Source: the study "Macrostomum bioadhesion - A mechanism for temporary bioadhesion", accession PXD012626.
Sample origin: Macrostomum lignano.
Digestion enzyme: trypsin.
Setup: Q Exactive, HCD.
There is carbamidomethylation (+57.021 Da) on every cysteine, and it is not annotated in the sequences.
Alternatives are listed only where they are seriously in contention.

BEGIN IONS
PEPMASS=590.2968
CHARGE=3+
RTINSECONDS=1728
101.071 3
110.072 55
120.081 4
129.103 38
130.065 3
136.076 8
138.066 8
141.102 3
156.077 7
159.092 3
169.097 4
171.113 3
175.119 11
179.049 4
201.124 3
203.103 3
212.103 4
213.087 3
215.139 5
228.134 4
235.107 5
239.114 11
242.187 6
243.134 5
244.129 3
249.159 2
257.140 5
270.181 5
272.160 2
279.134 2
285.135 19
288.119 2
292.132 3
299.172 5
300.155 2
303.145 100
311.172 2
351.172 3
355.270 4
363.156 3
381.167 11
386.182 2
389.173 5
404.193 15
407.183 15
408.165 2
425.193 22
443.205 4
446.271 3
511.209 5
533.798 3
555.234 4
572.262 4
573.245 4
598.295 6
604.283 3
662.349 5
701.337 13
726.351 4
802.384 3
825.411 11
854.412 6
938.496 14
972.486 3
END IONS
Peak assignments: 701.337: y5+ | 175.119: y1+ | 598.295: b6+ | 854.412: b9+ | 726.351: b7+ | 802.384: y6+ | 101.071: Imm-Q | 972.486: y8+ | 159.092: Imm-W | 604.283: y4+ | 351.172: y5++
Ranking:
#1 GRPATDQAGLTPNWER (prob. 0.90)
Elemental formula: C75H117N25O25
Matched intensity: 11%
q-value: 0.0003